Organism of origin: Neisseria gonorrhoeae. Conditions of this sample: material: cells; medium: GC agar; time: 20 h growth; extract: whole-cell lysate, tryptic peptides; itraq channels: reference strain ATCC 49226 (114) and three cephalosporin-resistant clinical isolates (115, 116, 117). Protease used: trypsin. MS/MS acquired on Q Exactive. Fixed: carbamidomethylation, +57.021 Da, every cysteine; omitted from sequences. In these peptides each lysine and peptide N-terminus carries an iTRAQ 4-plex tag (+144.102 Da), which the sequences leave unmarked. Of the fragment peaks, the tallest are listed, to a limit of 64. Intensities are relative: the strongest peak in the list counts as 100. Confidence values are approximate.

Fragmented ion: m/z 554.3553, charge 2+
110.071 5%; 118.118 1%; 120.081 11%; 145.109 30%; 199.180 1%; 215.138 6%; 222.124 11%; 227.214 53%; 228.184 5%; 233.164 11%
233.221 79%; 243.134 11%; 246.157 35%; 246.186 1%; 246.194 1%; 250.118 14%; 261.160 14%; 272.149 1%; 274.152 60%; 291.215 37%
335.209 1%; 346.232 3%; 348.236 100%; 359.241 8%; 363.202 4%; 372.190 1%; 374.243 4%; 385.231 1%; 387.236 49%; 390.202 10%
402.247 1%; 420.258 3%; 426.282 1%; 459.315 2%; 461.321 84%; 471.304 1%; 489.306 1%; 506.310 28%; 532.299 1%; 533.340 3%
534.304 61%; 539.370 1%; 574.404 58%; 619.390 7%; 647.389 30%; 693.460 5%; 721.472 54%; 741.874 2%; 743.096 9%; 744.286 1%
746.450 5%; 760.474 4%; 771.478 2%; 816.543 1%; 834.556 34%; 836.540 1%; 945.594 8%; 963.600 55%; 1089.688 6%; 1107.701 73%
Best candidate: ELFLLGK
Estimated confidence: 99%
Modifications: only the fixed ones
Molecular formula: C48[13C]6H90N10[15N]2O12
Mass error: +1.6 ppm
Bond coverage: 6 of 6
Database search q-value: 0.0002
Annotation:
mz,ion
291.215,y1 +K
348.236,y2 +G
461.321,y3 +L
574.404,y4 +L
721.472,y5 +F
834.556,y6 +L
274.152,b1 +E
387.236,b2 +L
534.304,b3 +F
647.389,b4 +L
760.474,b5 +L
246.157,a1
359.241,a2
506.310,a3
619.390,a4
1107.701,p
233.164,internal LF-28
261.160,internal LF
374.243,internal LFL
120.081,immonium F
145.109,intact tag